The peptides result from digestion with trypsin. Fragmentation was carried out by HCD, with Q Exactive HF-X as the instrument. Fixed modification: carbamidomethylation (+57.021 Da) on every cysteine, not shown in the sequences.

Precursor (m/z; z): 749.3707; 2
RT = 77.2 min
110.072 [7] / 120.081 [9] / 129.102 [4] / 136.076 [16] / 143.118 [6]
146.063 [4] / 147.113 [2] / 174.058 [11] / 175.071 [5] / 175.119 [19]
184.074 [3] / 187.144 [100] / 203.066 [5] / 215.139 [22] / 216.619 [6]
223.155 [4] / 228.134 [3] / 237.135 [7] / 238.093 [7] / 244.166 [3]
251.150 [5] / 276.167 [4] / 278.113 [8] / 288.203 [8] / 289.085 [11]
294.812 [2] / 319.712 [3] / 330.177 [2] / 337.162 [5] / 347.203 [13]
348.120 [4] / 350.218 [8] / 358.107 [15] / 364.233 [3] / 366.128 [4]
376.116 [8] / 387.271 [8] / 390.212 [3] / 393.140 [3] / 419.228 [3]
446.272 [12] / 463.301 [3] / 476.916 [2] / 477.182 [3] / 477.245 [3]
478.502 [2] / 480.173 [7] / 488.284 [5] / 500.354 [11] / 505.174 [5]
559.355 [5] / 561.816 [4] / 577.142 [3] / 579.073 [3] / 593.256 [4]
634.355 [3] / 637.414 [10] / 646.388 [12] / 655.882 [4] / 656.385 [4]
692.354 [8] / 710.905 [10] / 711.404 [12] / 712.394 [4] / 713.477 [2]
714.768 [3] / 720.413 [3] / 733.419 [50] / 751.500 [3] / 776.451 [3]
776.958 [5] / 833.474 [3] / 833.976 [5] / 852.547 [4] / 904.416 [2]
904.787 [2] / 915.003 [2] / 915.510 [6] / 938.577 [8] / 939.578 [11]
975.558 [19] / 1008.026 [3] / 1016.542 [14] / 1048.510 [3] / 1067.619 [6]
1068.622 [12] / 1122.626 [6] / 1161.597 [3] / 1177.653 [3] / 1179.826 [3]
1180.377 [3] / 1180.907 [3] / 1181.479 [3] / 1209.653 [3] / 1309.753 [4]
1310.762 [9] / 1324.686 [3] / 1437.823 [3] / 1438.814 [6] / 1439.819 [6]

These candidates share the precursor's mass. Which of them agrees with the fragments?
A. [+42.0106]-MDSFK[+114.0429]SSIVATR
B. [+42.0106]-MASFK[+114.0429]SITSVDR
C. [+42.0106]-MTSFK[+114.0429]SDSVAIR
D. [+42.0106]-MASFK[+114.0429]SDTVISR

A, peptide [+42.0106]-MDSFK[+114.0429]SSIVATR. How many b and y ions does each candidate match? 16 for A, 3 for B, 4 for C and 3 for D.

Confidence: 0.99
Peak assignments: y7 = 733.419 | y1 = 175.119 | y8 = 975.558 | b3-H2O = 358.107 | y3 = 347.203 | y4 = 446.272 | y6 = 646.388 | b2 = 289.085 | b1 = 174.058 | F immonium = 120.081 | b3 = 376.116 | y9 = 1122.626 | b4-H2O = 505.174 | y8++ = 488.284 | y5 = 559.355 | a3 = 348.120 | a1 = 146.063 | y9++ = 561.816 | y2 = 276.167 | y10 = 1209.653 | internal SFK[+114.0429] = 477.245 | y11 = 1324.686 | y3-NH3 = 330.177